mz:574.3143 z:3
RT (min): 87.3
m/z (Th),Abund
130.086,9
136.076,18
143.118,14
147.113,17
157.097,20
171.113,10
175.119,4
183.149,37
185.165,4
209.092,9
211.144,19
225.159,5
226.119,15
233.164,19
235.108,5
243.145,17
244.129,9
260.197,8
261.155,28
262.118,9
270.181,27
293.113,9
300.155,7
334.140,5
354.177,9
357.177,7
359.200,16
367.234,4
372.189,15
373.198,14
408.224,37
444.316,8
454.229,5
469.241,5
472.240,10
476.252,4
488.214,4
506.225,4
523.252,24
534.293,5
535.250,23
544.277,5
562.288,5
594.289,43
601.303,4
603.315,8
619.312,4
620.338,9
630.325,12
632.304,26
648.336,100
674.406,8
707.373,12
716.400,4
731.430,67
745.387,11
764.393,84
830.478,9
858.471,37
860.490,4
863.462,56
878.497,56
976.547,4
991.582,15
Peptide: NKEYIPIVGLADFNK
Conf.: confident
Runners-up: none
Mods: none
Elemental formula: C80H125N19O23
Calculated monoisotopic mass: 1719.9196 Da
Bonds covered: 13 of 14
Protein: Aspartate aminotransferase (KK1_011411, A0A151TDQ6)
Position in protein: 80-94
Organism: Cajanus cajan
Precursor neutral mass: 1719.921 Da
Peak assignments: 130.086 y1-NH3, 136.076 imm Y, 143.118 int GL-CO, 147.113 y1, 171.113 int GL, 183.149 int IP-CO, 211.144 int IP, 226.119 b2-NH3, 243.145 b2, 244.129 y2-NH3, 261.155 y2, 262.118 int FN, 293.113 int EY, 300.155 int LAD, 334.140 int ADF, 354.177 b3-H2O, 357.177 int GLAD, 367.234 int PIVG, 372.189 b3, 373.198 b6(2+), 408.224 y3, 506.225 y4-NH3, 523.252 y4, 534.293 int KEYI, 535.250 b4, 594.289 y5, 620.338 a5, 630.325 b5-H2O, 648.336 b5, 707.373 y6, 745.387 b6, 764.393 y7, 830.478 a7, 858.471 b7, 863.462 y8, 976.547 y9
Probably co-isolated: GVLFGTEALLK (2+), giving 157.097 b2, 260.197 y2, 270.181 b3, 444.316 y4, 674.406 y6, 731.430 y7, 878.497 y8, 991.582 y9

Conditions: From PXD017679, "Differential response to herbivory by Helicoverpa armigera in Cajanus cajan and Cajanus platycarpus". Sample organism: Cajanus cajan. The sample: material: leaf. Enzymatic digestion was performed using trypsin. MS used: Q Exactive HF.